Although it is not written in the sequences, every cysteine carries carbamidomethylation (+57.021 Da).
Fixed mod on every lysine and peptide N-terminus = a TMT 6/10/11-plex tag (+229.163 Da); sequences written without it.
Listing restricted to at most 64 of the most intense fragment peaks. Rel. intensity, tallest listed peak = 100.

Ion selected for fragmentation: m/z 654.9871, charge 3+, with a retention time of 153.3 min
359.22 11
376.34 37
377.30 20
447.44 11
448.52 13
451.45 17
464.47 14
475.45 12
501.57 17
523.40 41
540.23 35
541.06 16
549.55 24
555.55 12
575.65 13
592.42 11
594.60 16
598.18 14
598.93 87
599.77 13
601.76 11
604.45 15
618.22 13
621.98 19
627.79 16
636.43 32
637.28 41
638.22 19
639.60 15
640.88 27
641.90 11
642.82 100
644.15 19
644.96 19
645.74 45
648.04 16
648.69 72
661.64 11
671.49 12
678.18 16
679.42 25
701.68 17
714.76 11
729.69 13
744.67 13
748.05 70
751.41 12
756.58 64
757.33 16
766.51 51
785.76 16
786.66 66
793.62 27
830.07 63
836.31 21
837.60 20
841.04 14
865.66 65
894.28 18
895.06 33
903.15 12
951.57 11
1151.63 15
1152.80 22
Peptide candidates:
- AM(ox)GIMN(deam)SFVSDIFER [more likely than not]
- AMGIM(ox)N(deam)SFVSDIFER [less likely]
Fragment assignments (first sequence): 642.82 b10++, 748.05 b12-H2O++, 865.66 y7+, 766.51 y6+, 895.06 b14++, 679.42 y5+, 451.45 y3+, 448.52 b2+, 951.57 b7+

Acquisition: Biological source: Sparus aurata. Protease for the digest: trypsin. Fragmentation: CID. Fragments were measured at unit resolution, so match them within 0.5 m/z.